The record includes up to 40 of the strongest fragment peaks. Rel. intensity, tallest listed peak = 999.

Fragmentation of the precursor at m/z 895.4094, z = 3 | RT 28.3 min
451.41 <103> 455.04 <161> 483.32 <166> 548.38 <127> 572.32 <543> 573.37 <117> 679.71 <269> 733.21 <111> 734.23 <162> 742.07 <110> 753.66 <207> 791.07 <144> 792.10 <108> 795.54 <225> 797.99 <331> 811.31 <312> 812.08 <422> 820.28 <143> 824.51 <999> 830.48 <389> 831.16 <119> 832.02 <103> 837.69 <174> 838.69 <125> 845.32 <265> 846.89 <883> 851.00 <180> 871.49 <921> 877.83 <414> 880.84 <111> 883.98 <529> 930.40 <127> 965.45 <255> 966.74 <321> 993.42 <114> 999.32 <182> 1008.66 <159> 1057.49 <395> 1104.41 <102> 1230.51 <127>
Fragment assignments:
y6 572.32
y10 965.45
y10²⁺ 483.32
y15²⁺ 791.07
y17²⁺ +SS 877.83
b3 +(tmtpro)-EHY 734.23
b5 +PV 930.40
b7 +SS 1104.41
b15²⁺ 993.42
b12-H3PO4²⁺ 811.31
y15-H3PO4²⁺ or y14²⁺ 742.07
y6 isotope 573.37
ID: (tmtpro)-EHYPVSSPSS(ph)PS(ph)PPAQPGGVSR, probability 0.50; (tmtpro)-EHYPVSS(ph)PSSPS(ph)PPAQPGGVSR, probability 0.10; (tmtpro)-EHYPVSSPS(ph)SPS(ph)PPAQPGGVSR, probability 0.10; (tmtpro)-EHYPVSSPS(ph)S(ph)PSPPAQPGGVSR, probability 0.05; something else, probability 0.25
The fragments leave the site open.
Neutral mass: 2683.206 Da

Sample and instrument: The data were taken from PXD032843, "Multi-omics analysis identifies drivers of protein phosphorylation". Sample from Mus musculus. The sample: strain: Collaborative Cross strains (mixed in multiplex); material: kidney; treatment: fasted 6 hours; extract: Fe-NTA phosphopeptide enrichment; multiplexed samples: male and female mice of 58 Collaborative Cross strains plus pooled reference. Proteins were proteolysed with trypsin. Peptide fragmentation: CID. Fragments were measured at unit resolution, so match them within 0.5 m/z.